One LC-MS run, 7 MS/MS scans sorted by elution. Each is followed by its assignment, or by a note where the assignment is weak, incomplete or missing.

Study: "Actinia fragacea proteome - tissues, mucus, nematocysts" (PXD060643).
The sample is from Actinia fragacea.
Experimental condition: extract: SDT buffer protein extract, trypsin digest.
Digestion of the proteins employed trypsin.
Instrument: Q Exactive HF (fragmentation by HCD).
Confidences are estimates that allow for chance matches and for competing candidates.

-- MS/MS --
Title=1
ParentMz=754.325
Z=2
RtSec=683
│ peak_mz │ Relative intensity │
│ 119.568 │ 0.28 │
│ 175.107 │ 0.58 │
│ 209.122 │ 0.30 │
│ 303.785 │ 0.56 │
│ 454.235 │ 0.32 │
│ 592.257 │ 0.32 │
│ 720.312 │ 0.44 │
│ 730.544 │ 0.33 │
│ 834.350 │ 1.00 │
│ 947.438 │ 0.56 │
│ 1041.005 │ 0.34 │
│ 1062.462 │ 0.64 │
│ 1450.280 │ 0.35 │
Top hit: TTNEDLNQDNSEK
Chance of being right: 90%
Other contenders: none found
Modifications: none | Calculated mass: 1506.6434 Da | Termini: one end was not made by the enzyme | Order taken from the database: T1-E4, D9-K13
Fragment matches:
m/z 175.107: a_2
m/z 592.257: y_5
m/z 720.312: y_6
m/z 834.350: y_7
m/z 947.438: y_8
m/z 1062.462: y_9

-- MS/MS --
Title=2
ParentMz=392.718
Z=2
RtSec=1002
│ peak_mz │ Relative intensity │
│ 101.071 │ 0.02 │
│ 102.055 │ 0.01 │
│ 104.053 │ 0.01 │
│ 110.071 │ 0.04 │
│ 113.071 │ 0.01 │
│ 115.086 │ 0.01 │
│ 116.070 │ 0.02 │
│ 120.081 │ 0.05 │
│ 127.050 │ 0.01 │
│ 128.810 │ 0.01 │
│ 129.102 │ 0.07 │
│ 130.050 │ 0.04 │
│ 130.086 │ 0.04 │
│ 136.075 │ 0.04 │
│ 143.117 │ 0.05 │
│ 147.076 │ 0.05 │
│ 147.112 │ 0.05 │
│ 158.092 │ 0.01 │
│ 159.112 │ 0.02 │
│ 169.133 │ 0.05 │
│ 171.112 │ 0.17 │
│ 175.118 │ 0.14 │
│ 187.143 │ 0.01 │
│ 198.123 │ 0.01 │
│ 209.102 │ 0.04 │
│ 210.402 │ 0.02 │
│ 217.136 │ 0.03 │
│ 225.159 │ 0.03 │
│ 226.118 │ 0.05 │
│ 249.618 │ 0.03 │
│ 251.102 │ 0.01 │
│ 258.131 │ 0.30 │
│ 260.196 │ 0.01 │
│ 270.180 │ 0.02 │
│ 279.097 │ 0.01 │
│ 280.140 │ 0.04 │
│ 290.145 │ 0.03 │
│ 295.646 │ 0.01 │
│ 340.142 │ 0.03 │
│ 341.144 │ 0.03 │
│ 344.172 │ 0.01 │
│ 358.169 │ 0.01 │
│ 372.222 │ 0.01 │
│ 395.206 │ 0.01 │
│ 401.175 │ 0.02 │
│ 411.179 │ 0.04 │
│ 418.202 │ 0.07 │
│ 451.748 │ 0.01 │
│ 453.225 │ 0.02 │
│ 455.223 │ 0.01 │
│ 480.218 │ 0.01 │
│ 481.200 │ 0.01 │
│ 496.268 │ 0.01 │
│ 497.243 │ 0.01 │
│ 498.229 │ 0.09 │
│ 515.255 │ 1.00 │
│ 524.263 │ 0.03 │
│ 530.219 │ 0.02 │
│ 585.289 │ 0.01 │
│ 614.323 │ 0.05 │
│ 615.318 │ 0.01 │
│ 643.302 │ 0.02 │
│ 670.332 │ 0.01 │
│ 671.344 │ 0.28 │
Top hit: LGVPQDR
Chance of being right: 99%
Other contenders: none found
Modifications: none | Calculated mass: 783.4239 Da | Termini: one end was not made by the enzyme | Order taken from the database: none
Fragment matches:
m/z 101.071: immonium Q
m/z 143.117: a_2
m/z 158.092: y_1-NH3
m/z 171.112: b_2
m/z 175.118: y_1
m/z 198.123: int PQ-CO
m/z 226.118: int PQ
m/z 249.618: y_4-NH3++
m/z 258.131: y_4++
m/z 270.180: b_3
m/z 290.145: y_2
m/z 341.144: int PQD
m/z 401.175: y_3-NH3
m/z 418.202: y_3
m/z 497.243: y_4-H2O
m/z 498.229: y_4-NH3
m/z 515.255: y_4
m/z 614.323: y_5
m/z 671.344: y_6

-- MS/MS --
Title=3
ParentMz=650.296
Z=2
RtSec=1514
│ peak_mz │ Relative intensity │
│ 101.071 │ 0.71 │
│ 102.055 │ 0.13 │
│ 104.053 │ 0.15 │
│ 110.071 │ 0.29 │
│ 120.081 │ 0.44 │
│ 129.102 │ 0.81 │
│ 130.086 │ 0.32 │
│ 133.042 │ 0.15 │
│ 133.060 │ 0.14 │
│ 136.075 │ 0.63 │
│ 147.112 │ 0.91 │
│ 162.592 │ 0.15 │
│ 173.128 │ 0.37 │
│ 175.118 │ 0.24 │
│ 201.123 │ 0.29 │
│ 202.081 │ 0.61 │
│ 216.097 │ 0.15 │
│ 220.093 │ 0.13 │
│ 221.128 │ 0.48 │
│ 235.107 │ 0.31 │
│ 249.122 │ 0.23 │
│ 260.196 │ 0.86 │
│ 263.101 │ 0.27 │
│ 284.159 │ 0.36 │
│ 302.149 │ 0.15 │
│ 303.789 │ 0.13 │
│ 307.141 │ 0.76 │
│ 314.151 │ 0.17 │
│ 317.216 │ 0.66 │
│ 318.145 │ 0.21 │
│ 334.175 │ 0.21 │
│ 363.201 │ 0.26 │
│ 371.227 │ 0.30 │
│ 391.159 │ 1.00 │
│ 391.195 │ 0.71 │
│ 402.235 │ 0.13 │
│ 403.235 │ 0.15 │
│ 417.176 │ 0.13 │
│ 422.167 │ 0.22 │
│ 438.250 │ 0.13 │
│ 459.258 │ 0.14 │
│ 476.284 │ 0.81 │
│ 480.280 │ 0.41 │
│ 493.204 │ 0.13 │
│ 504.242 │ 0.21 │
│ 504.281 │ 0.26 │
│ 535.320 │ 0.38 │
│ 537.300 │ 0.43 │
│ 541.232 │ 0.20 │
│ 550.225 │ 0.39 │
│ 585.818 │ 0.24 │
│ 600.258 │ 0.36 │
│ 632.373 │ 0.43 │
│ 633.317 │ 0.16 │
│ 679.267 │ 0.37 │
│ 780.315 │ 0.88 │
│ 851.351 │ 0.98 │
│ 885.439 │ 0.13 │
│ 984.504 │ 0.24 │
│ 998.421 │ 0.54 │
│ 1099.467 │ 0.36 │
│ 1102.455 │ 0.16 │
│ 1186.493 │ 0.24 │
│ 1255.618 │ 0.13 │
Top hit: LSTFATEGADC(+57.02)K
Chance of being right: 99%
Other contenders: none found
Modifications: carbamidomethylation on C11 | Calculated mass: 1298.5813 Da | Termini: one end was not made by the enzyme | Order taken from the database: none
Fragment matches:
m/z 102.055: immonium E
m/z 120.081: immonium F
m/z 129.102: y_1-H2O
m/z 130.086: y_1-NH3
m/z 133.042: immonium C(cam)
m/z 147.112: y_1
m/z 173.128: a_2
m/z 201.123: b_2
m/z 284.159: b_3-H2O
m/z 307.141: y_2
m/z 417.176: y_8-H2O++
m/z 422.167: y_3
m/z 493.204: y_4
m/z 541.232: y_10-H2O++
m/z 550.225: y_5
m/z 679.267: y_6
m/z 780.315: y_7
m/z 851.351: y_8
m/z 998.421: y_9
m/z 1099.467: y_10
m/z 1186.493: y_11

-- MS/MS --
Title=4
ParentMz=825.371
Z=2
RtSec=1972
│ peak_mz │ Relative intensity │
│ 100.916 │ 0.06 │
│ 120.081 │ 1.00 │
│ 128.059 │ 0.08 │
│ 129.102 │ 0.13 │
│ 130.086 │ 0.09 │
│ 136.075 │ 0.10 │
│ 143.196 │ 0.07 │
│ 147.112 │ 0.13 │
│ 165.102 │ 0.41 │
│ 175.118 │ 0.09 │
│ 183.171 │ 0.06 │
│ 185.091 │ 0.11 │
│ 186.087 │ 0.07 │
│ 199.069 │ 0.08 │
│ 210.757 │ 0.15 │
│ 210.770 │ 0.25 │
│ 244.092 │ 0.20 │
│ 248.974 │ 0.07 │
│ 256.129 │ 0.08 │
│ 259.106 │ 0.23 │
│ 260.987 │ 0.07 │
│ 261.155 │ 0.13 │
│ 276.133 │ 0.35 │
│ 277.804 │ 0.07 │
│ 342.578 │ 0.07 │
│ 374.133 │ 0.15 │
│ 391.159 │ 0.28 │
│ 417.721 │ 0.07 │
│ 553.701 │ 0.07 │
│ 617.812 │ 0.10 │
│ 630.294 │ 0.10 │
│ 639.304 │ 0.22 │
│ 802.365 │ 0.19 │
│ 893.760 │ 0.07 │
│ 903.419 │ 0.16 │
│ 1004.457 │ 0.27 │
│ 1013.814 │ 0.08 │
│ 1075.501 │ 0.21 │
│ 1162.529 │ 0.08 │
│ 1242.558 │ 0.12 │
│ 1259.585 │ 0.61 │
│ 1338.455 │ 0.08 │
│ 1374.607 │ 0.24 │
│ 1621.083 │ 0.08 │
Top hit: FQDPSATTYYNTNK
Chance of being right: 99%
Other contenders: none found
Modifications: none | Calculated mass: 1648.7369 Da | Termini: one end was not made by the enzyme | Order taken from the database: F1-Q2, Y10-T12
Fragment matches:
m/z 120.081: immonium F
m/z 129.102: y_1-H2O
m/z 130.086: y_1-NH3
m/z 136.075: immonium Y
m/z 147.112: y_1
m/z 185.091: int PS
m/z 244.092: int QD
m/z 256.129: int PSA
m/z 259.106: b_2-NH3
m/z 261.155: y_2
m/z 276.133: b_2
m/z 374.133: b_3-NH3
m/z 391.159: b_3
m/z 630.294: y_11++
m/z 639.304: y_5
m/z 802.365: y_6
m/z 903.419: y_7
m/z 1004.457: y_8
m/z 1075.501: y_9
m/z 1162.529: y_10
m/z 1242.558: y_11-NH3
m/z 1259.585: y_11
m/z 1374.607: y_12

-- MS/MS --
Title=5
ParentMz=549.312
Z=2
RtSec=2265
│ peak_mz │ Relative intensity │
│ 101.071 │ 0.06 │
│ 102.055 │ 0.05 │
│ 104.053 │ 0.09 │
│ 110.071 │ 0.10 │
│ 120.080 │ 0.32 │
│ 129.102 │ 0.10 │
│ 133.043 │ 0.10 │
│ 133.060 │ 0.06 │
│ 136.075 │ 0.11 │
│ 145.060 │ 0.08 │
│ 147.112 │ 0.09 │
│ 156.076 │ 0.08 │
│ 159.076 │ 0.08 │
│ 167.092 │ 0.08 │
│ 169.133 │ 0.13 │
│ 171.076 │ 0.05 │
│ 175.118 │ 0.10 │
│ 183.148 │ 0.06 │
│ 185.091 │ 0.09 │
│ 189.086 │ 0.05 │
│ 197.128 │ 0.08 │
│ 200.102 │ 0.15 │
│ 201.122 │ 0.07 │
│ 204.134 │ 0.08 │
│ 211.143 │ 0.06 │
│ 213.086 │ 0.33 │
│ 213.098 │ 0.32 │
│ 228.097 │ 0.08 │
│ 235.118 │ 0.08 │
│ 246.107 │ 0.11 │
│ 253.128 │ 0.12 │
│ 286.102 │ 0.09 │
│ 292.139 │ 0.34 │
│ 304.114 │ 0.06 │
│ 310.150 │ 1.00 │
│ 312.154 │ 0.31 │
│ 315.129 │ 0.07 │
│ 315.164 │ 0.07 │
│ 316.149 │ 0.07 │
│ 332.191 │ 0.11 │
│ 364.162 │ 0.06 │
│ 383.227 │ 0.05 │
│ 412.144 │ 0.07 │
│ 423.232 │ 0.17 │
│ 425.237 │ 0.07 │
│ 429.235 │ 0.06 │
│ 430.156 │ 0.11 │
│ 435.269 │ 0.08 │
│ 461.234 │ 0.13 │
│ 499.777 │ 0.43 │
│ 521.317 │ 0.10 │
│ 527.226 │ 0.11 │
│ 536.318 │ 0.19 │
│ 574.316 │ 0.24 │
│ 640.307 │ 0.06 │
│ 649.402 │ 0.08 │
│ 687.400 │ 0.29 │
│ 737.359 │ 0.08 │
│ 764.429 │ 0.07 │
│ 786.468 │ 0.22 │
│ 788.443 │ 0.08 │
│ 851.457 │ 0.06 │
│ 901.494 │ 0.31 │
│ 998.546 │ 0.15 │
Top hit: VPDVLLEQGK
Chance of being right: 99%
Other contenders: none found
Modifications: none | Calculated mass: 1096.6128 Da | Termini: one end was not made by the enzyme | Order taken from the database: none
Fragment matches:
m/z 101.071: immonium Q
m/z 102.055: immonium E
m/z 129.102: y_1-H2O
m/z 147.112: y_1
m/z 169.133: a_2
m/z 197.128: b_2
m/z 204.134: y_2
m/z 312.154: b_3
m/z 315.129: int EQG
m/z 315.164: y_3-NH3
m/z 332.191: y_3
m/z 425.237: int PDVL
m/z 461.234: y_4
m/z 499.777: y_9++
m/z 574.316: y_5
m/z 687.400: y_6
m/z 786.468: y_7
m/z 901.494: y_8
m/z 998.546: y_9

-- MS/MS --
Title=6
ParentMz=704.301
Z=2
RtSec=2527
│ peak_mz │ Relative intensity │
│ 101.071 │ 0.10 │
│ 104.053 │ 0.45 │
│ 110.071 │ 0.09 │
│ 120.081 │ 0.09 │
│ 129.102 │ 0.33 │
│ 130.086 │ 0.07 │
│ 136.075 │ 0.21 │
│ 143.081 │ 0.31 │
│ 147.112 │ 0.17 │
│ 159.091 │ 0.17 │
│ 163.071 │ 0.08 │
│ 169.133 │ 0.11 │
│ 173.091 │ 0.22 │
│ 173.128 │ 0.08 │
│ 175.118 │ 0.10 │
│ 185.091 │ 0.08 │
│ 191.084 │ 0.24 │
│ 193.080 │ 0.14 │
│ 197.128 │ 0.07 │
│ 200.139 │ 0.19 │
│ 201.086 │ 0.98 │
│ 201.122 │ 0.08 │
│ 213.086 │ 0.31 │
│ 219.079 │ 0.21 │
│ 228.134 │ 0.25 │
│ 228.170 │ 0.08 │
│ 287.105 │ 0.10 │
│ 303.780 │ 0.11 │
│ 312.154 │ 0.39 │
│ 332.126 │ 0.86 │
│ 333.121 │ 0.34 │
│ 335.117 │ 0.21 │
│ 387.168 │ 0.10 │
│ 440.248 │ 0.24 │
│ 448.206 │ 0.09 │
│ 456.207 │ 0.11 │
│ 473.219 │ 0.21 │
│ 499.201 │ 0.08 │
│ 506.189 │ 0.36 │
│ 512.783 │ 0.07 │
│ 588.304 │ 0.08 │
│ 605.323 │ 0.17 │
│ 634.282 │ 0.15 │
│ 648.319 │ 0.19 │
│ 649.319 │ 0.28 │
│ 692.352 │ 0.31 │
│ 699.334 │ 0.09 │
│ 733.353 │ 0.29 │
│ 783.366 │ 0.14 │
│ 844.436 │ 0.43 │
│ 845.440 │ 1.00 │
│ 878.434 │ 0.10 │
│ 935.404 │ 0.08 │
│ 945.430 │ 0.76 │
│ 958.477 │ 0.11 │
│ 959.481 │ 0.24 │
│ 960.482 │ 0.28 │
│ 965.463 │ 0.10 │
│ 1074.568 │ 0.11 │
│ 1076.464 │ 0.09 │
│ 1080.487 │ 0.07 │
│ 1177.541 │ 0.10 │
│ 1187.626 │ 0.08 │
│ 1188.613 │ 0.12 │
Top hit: AEMMPDVKPDMSG
Chance of being right: 99%
Other contenders: none found
Modifications: none | Calculated mass: 1406.5880 Da | Termini: one end was not made by the enzyme | Order taken from the database: A1-E2, P5-D6, P9-M11, S12-G13
Fragment matches:
m/z 104.053: immonium M
m/z 163.071: y_2
m/z 173.091: a_2
m/z 201.086: b_2
m/z 312.154: int PDV
m/z 332.126: b_3
m/z 440.248: int PDVK
m/z 473.219: y_9++
m/z 506.189: y_5
m/z 634.282: y_6
m/z 733.353: y_7
m/z 945.430: y_9
m/z 1076.464: y_10

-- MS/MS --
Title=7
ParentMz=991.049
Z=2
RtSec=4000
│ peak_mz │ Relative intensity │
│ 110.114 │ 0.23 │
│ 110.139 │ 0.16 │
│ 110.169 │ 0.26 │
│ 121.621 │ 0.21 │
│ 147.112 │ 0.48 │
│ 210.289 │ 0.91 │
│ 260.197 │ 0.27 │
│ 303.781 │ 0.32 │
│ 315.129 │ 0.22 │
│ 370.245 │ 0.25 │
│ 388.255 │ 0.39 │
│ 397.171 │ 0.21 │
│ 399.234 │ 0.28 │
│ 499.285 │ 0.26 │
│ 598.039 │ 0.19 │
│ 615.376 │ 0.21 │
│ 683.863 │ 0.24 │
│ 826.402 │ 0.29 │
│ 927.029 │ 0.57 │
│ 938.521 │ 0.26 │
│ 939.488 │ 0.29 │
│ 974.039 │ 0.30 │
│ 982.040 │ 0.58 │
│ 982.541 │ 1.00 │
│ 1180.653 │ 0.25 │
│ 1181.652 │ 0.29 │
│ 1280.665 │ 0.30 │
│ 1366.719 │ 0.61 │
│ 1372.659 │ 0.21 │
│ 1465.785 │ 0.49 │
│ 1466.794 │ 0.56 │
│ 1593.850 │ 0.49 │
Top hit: not identified